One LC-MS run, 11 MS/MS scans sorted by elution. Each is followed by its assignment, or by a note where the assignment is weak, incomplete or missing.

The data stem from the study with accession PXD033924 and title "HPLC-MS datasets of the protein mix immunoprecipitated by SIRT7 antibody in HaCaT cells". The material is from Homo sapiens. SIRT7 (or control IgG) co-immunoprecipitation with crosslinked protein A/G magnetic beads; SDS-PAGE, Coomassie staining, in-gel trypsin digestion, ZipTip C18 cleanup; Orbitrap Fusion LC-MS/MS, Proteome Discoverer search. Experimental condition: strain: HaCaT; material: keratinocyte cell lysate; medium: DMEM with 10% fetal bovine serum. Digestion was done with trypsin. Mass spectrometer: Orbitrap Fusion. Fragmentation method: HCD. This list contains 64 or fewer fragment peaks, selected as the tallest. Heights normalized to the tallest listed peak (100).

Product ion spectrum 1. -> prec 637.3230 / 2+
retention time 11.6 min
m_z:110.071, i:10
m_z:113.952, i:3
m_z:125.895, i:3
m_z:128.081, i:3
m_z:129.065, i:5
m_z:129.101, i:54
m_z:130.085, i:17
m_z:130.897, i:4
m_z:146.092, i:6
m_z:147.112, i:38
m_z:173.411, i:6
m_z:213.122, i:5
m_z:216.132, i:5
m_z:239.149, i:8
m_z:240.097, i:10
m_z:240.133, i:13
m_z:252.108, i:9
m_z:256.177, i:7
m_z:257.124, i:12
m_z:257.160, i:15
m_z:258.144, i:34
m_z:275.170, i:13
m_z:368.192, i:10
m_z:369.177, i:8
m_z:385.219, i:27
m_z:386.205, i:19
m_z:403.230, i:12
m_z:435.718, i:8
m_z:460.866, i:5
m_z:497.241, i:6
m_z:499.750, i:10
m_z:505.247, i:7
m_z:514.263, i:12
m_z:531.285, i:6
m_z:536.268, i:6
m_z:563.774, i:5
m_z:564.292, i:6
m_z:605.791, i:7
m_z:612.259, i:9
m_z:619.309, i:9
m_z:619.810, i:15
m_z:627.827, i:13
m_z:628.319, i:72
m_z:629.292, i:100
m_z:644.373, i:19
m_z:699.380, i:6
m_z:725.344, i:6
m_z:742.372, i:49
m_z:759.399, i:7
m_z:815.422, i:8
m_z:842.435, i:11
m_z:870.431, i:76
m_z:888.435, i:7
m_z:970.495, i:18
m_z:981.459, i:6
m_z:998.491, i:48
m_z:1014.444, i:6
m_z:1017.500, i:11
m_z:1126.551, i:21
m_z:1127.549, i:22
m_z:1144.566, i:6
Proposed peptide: RVEEDIQQQK as its M+1 isotope
Confidence in the match: good, 90%
Not ruled out: nothing close
Monoisotopic mass: 1271.6470 Da
Precursor neutral mass: 1272.631 Da (M+1 peak)
Fragment assignments:
* 629.292 = b(5)
* 870.431 = b(7)
* 628.319 = prec-NH3(2+)
* 129.101 = y(1)-H2O
* 742.372 = b(6)
* 998.491 = b(8)
* 147.112 = y(1)
* 258.144 = y(2)-NH3
* 385.219 = b(3)
* 1127.549 = b(9) M+1
* 1126.551 = b(9)
* 644.373 = y(5)
* 386.205 = y(3)-NH3
* 970.495 = a(8)
* 130.085 = y(1)-NH3
* 257.160 = y(2)-H2O
* 275.170 = y(2)
* 627.827 = prec-H2O(2+)
* 514.263 = b(4)
* 403.230 = y(3)
* 257.124 = internal QQ
* 1017.500 = y(8)
* 842.435 = a(7)
* 368.192 = b(3)-NH3
* 499.750 = b(8)(2+)
* 612.259 = b(5)-NH3
* 435.718 = b(7)(2+)
* 239.149 = b(2)-NH3
* 759.399 = y(6)
* 256.177 = b(2)
* 888.435 = y(7)
* 725.344 = b(6)-NH3
* 981.459 = b(8)-NH3
* 497.241 = b(4)-NH3
* 531.285 = y(4)
* 563.774 = b(9)(2+)

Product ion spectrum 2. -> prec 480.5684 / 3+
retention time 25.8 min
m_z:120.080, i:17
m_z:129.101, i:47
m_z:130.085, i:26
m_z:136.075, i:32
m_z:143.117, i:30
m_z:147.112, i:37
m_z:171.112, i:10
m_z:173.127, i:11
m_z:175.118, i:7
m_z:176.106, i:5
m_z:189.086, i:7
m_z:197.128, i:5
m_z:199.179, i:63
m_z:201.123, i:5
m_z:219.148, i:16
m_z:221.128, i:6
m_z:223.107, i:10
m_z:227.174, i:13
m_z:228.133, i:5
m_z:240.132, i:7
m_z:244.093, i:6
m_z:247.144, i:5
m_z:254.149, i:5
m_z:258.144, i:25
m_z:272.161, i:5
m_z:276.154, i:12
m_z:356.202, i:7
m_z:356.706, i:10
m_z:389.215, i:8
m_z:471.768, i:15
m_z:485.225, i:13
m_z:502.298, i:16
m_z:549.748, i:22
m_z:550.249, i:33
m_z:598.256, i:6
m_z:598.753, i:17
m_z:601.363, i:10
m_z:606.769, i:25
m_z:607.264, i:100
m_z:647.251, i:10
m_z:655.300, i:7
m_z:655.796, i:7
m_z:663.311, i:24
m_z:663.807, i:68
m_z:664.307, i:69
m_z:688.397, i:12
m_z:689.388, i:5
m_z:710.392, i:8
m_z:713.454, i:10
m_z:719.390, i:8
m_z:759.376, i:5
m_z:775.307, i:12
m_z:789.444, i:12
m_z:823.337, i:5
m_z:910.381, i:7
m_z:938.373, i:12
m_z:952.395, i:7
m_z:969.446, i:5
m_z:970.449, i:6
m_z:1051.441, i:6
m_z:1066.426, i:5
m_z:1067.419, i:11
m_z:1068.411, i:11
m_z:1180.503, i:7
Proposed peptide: ILN(deam)EMRDQYEK
Confidence in the match: good, 90%
Not ruled out: nothing close
Monoisotopic mass: 1438.6762 Da
Precursor neutral mass: 1438.683 Da
Fragment assignments:
* 607.264 = y(9)(2+)
* 664.307 = y(10)(2+) M+1
* 663.807 = y(10)(2+)
* 199.179 = a(2)
* 129.101 = y(1)-H2O
* 147.112 = y(1)
* 550.249 = y(4)-NH3
* 136.075 = imm Y
* 130.085 = y(1)-NH3
* 258.144 = y(2)-H2O
* 549.748 = y(8)(2+)
* 598.753 = y(9)-NH3(2+)
* 485.225 = y(7)(2+)
* 227.174 = b(2)
* 276.154 = y(2)
* 655.796 = y(10)-NH3(2+) M+1
* 655.300 = y(10)-NH3(2+)
* 598.256 = y(9)-H2O(2+)
* 970.449 = y(7) M+1
* 244.093 = internal DQ
* 969.446 = y(7)

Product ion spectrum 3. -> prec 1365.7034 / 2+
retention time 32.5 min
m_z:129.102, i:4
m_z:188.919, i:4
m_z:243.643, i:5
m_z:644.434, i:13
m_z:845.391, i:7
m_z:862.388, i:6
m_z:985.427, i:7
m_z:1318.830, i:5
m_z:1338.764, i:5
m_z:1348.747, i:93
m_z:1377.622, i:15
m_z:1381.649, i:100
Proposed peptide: KSGFSPVRYGQC[+71.0371]WVFAGTLNTALR as its M+1 isotope
Confidence in the match: tentative, 45%
Not ruled out: nothing close
Precursor neutral mass: 2729.392 Da (M+1 peak)
Fragment assignments:
* 1381.649 = b(12)
* 1348.747 = y(12)

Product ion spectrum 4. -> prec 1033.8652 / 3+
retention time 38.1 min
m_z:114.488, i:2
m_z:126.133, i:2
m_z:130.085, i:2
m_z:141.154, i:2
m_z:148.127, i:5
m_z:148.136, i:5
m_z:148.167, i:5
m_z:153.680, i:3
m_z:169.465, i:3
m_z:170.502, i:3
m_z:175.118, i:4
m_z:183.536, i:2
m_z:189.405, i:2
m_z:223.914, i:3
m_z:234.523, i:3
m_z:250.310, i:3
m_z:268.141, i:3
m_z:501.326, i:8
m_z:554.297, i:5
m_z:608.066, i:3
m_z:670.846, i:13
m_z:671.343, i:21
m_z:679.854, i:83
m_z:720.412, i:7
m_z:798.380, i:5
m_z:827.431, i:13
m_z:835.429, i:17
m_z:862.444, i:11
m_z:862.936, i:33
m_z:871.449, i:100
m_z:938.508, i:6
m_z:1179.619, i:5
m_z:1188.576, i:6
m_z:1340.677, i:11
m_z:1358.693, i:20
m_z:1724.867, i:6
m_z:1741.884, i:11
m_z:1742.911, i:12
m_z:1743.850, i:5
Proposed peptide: SPKRPASPSSPEHLPATPAESPAQRFEAR as its M+1 isotope
Confidence in the match: tentative, 40%
Not ruled out: SPKRPASPSSPEHLPATPAESPAQ(deam)RFEAR [speculative, 15%]
The extra dalton could be deamidation or an isotope peak.
Precursor neutral mass: 3098.574 Da (M+1 peak)
Fragment assignments under the best match:
* 679.854 = b(13)(2+)
* 671.343 = b(13)-NH3(2+)
* 1358.693 = b(13)
* 670.846 = b(13)-H2O(2+)
* 862.444 = b(17)-NH3(2+)
* 1340.677 = b(13)-H2O
* 175.118 = y(1)

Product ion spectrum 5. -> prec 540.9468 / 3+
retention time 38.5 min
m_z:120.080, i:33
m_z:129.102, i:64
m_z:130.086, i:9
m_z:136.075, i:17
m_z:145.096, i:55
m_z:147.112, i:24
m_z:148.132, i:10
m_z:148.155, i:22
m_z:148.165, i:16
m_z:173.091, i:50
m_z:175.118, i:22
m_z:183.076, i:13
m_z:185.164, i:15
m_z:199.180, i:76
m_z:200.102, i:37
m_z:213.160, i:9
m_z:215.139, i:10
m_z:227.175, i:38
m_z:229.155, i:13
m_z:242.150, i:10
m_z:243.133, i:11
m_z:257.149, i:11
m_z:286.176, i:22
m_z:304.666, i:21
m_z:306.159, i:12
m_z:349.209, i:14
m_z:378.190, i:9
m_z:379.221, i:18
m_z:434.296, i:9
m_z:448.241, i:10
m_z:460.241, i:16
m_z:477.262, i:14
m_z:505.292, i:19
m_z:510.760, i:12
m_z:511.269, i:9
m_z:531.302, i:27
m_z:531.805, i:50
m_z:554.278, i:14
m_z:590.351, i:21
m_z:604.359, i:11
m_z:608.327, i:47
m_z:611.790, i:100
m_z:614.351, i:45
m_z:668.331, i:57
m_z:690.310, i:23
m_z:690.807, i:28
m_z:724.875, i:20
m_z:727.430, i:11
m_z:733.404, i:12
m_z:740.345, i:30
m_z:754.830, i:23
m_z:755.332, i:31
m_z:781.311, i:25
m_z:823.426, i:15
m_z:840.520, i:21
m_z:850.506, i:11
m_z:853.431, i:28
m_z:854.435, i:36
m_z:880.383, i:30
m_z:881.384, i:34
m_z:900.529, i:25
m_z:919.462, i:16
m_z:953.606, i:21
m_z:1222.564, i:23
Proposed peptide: TALIN(deam)STGEEVAMRK
Confidence in the match: firm, 99%
Not ruled out: nothing close
Monoisotopic mass: 1619.8189 Da
Precursor neutral mass: 1619.819 Da
Fragment assignments:
* 611.790 = y(11)(2+)
* 129.102 = y(1)-H2O
* 668.331 = y(12)(2+)
* 145.096 = a(2)
* 173.091 = b(2)
* 147.112 = y(1)
* 1222.564 = y(11)
* 286.176 = b(3)
* 724.875 = y(13)(2+)
* 505.292 = y(4)
* 919.462 = y(8)
* 460.241 = y(8)(2+)
* 554.278 = y(10)(2+)
* 510.760 = y(9)(2+)
* 733.404 = y(6)
* 604.359 = y(5)
* 130.086 = y(1)-NH3

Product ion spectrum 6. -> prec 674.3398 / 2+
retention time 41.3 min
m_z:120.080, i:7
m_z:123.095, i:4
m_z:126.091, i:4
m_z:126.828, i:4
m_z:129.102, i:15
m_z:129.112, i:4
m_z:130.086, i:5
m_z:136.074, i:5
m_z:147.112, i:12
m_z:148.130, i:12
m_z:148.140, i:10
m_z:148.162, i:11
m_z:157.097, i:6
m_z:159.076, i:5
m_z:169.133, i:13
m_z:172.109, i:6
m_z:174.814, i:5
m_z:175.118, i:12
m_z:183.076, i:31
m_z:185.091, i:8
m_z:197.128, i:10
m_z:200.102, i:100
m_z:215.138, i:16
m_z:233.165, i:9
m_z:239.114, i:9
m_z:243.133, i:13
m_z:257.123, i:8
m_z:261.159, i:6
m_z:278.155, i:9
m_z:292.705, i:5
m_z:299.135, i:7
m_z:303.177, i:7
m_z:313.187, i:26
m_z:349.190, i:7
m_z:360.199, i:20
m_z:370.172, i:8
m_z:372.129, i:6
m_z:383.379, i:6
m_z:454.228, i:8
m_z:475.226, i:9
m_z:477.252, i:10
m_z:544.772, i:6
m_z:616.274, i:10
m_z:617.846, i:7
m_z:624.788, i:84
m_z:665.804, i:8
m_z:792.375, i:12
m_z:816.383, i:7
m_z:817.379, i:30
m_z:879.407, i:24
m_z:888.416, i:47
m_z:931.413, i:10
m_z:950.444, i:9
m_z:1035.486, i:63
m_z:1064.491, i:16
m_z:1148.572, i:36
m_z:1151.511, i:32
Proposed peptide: AQIFANT(fo)VDNAR
Confidence in the match: good, 85%
Not ruled out: nothing close
Monoisotopic mass: 1346.6579 Da
Precursor neutral mass: 1346.665 Da
Fragment assignments:
* 200.102 = b(2)
* 1035.486 = y(9)
* 888.416 = y(8)
* 1148.572 = y(10)
* 183.076 = b(2)-NH3
* 817.379 = y(7)
* 313.187 = b(3)
* 360.199 = y(3)
* 175.118 = y(1)
* 233.165 = internal IF-CO
* 475.226 = y(4)
* 120.080 = imm F
* 261.159 = internal IF
* 172.109 = a(2)
* 129.112 = imm R

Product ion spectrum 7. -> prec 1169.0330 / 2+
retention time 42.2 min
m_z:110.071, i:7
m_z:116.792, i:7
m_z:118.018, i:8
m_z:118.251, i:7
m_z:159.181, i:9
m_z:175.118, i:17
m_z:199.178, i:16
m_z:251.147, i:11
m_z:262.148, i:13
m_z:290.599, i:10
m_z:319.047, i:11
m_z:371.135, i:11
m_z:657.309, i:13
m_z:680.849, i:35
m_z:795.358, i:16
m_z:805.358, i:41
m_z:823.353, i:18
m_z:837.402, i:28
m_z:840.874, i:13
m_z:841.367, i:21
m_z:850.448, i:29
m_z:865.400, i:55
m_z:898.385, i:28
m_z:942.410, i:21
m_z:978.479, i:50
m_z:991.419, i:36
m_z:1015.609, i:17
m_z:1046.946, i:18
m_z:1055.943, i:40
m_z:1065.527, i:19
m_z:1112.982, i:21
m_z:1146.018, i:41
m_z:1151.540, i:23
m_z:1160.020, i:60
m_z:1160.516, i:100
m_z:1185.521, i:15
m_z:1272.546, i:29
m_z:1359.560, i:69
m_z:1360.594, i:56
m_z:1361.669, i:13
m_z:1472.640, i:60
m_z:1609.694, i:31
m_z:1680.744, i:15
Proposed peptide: LLEGEDAHLSSS(fo)QFSSGSQSSR
Confidence in the match: tentative, 60%
Not ruled out: LLEGEDAHLSS(fo)SQFSSGSQSSR [speculative, 10%]
The site of the modification is ambiguous.
Precursor neutral mass: 2336.051 Da
Fragment assignments under the best match:
* 1160.516 = prec-NH3(2+)
* 1359.560 = y(13)
* 1472.640 = y(14)
* 1160.020 = prec-H2O(2+)
* 865.400 = b(8)
* 978.479 = b(9)
* 805.358 = y(15)(2+)
* 1055.943 = y(20)(2+)
* 991.419 = y(19)(2+)
* 1609.694 = y(15)
* 1272.546 = y(12)
* 837.402 = a(8)
* 898.385 = y(17)(2+)
* 942.410 = y(9)
* 1065.527 = b(10)
* 1046.946 = y(20)-H2O(2+)
* 175.118 = y(1)
* 199.178 = a(2)
* 795.358 = y(8)
* 1185.521 = y(11)
* 1680.744 = y(16)
* 657.309 = b(6)
* 840.874 = y(16)(2+)
* 262.148 = y(2)
* 251.147 = internal HL
* 110.071 = imm H

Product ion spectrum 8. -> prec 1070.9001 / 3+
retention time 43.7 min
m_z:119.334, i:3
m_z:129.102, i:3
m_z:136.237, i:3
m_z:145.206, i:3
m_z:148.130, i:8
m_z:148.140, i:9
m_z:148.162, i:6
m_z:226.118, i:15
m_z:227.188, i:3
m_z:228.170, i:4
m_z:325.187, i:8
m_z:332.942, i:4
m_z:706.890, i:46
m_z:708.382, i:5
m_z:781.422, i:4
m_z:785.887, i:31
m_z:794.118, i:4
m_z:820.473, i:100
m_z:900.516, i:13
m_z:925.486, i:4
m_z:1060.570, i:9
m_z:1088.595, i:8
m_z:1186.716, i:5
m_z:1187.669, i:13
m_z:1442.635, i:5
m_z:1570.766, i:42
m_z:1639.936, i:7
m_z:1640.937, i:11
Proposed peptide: unidentified
Precursor neutral mass: 3209.678 Da

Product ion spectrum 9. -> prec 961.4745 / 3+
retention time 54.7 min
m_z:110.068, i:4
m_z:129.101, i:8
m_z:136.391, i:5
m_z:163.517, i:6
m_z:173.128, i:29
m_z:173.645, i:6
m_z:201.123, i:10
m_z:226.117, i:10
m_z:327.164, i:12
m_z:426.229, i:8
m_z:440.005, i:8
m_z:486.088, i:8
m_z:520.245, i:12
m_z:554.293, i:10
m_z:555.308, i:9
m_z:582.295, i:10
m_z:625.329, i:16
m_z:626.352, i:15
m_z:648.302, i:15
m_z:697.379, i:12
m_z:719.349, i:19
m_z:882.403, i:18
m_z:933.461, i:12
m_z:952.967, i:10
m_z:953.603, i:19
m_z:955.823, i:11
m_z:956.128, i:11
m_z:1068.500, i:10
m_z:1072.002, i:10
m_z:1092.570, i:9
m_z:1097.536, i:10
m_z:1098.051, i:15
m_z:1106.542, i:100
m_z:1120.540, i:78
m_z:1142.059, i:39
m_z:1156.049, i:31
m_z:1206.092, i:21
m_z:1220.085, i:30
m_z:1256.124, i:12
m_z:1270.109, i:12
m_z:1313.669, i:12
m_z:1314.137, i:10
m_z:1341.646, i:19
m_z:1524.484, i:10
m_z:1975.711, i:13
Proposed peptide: SLGSVQAPS(fo)YGARPVSSAASVYAGAGGSGSR
Confidence in the match: speculative, 10%
Not ruled out: SLGSVQAPSYGARPVS(fo)SAASVYAGAGGSGSR [speculative, 10%]; SLGSVQAPSYGARPVSS(fo)AASVYAGAGGSGSR [speculative, 10%]
The site of the modification is ambiguous.
Precursor neutral mass: 2881.402 Da
Fragment assignments under the best match:
* 1120.540 = y(24)(2+)
* 1156.049 = y(25)(2+)
* 1220.085 = y(26)(2+)
* 173.128 = a(2)
* 1341.646 = y(29)(2+)
* 719.349 = y(9)
* 882.403 = y(10)
* 625.329 = b(7)-H2O
* 648.302 = y(8)
* 327.164 = b(4)-H2O
* 520.245 = y(6)
* 554.293 = b(6)-H2O
* 201.123 = b(2)
* 1068.500 = y(12)
* 1072.002 = y(23)(2+)
* 426.229 = b(5)-H2O

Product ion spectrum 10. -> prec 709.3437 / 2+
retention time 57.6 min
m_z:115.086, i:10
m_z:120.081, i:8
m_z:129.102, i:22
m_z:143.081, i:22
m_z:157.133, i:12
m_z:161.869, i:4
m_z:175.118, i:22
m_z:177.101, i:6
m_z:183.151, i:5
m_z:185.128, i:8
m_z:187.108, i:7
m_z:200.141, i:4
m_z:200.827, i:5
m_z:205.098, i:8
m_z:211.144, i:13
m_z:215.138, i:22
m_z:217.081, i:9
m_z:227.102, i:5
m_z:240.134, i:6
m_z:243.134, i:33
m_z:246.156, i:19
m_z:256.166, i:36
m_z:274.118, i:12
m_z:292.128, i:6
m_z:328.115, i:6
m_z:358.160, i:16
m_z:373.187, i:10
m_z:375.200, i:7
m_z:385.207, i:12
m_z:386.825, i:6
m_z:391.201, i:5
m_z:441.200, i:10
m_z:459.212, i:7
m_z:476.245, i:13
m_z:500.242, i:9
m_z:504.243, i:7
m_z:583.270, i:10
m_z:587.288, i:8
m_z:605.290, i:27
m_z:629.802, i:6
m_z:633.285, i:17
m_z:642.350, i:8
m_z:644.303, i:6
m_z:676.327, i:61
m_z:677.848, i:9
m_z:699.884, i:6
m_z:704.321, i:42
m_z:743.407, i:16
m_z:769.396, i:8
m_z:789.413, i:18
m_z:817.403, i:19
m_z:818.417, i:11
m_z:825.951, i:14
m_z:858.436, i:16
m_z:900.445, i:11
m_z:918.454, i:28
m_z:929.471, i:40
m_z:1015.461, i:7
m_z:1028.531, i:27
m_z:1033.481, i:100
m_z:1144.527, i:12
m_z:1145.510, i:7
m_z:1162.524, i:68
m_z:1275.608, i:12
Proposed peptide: AALEDTLAET(fo)EAR
Confidence in the match: tentative, 45%
Not ruled out: AALEDT(fo)LAETEAR [speculative, 30%]
The site of the modification is ambiguous.
Precursor neutral mass: 1416.673 Da
Fragment assignments under the best match:
* 1033.481 = y(9)
* 1162.524 = y(10)
* 704.321 = y(6)
* 256.166 = b(3)
* 243.134 = internal LE
* 918.454 = y(8)
* 175.118 = y(1)
* 215.138 = internal TL
* 143.081 = b(2)
* 246.156 = y(2)
* 817.403 = y(7)
* 633.285 = y(5)
* 358.160 = internal LED
* 385.207 = b(4)
* 1275.608 = y(11)
* 157.133 = internal AL-CO
* 900.445 = y(8)-H2O
* 115.086 = a(2)
* 583.270 = b(6)-H2O
* 217.081 = internal DT
* 185.128 = internal AL
* 1015.461 = y(9)-H2O
* 459.212 = internal LEDT
* 375.200 = y(3)
* 504.243 = y(4)

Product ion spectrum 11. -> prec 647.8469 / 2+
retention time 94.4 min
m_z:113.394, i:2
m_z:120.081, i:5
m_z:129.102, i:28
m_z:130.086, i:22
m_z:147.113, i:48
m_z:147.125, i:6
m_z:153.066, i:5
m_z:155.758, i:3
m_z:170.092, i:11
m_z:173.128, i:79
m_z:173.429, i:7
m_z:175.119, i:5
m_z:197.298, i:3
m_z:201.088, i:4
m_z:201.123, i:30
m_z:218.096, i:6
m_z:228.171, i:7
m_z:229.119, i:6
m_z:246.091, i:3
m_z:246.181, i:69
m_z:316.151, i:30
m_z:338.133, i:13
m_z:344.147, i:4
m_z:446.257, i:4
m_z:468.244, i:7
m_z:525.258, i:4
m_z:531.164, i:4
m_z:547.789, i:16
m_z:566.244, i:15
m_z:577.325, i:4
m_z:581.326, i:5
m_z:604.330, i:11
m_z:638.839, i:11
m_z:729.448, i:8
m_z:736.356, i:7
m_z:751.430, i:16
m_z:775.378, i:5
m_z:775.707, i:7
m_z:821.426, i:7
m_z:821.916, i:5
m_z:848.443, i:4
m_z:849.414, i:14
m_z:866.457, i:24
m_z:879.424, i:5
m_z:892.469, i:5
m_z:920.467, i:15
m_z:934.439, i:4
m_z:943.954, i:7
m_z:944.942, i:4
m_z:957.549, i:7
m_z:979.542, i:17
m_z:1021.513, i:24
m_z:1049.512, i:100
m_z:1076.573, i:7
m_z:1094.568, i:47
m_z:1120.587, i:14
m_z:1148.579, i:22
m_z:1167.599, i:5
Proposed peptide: SLDLDGIIAEVK, carrying a sodium ion in place of a proton (+21.982 Da) at an undetermined site
Confidence in the match: good, 90%
Not ruled out: nothing close
Precursor neutral mass: 1293.679 Da
Fragment assignments:
* 1049.512 = b(10)
* 173.128 = a(2)
* 246.181 = y(2)
* 147.113 = y(1)
* 1094.568 = y(10)
* 316.151 = b(3)
* 201.123 = b(2)
* 129.102 = y(1)-H2O
* 1021.513 = a(10)
* 866.457 = y(8)
* 130.086 = y(1)-NH3
* 1148.579 = b(11)
* 979.542 = y(9)
* 547.789 = y(10)(2+)
* 920.467 = b(9)
* 566.244 = b(5)
* 1120.587 = a(11)
* 638.839 = prec-H2O(2+)
* 604.330 = y(11)(2+)
* 729.448 = y(7)
* 736.356 = b(7)
* 228.171 = y(2)-H2O
* 229.119 = internal LD
* 892.469 = a(9)
* 848.443 = y(8)-H2O
* 446.257 = y(4)
* 201.088 = internal AE